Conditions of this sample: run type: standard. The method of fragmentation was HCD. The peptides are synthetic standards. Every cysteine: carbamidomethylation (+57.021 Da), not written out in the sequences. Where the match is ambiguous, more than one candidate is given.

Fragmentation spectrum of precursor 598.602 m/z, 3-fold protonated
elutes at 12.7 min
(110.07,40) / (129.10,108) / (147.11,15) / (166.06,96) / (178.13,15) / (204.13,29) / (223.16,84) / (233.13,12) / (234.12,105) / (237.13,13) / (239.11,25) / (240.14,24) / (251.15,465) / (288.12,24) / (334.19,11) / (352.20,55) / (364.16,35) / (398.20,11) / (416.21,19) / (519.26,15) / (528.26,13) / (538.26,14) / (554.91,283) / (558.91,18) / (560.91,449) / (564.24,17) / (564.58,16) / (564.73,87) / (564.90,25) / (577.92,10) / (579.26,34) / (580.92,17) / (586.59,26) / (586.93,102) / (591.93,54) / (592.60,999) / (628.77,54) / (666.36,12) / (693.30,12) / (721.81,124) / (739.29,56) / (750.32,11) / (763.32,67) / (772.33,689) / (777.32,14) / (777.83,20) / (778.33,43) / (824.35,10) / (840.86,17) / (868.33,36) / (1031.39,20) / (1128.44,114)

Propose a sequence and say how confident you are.
LHTGEKPYECSQCGK (prob. 99%)

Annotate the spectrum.
110.07 immonium H | 129.10 y1-H2O+ | 147.11 y1+ | 204.13 y2+ | 223.16 a2+ | 239.11 int(HT) | 251.15 b2+ | 288.12 int(TGE) | 334.19 b3-H2O+ | 352.20 b3+ | 364.16 y3+ | 416.21 int(TGEK) | 519.26 b9-H2O++ | 528.26 b9++ | 538.26 b5+ | 560.91 y14+++ | 564.73 y9++ | 579.26 y5+ | 592.60 precursor-H2O+++ | 628.77 y10++ | 666.36 b6+ | 693.30 y11++ | 721.81 y12++ | 739.29 y6+ | 763.32 y13-H2O++ | 772.33 y13++ | 824.35 b14++ | 840.86 y14++ | 868.33 y7+ | 1031.39 y8+ | 1128.44 y9+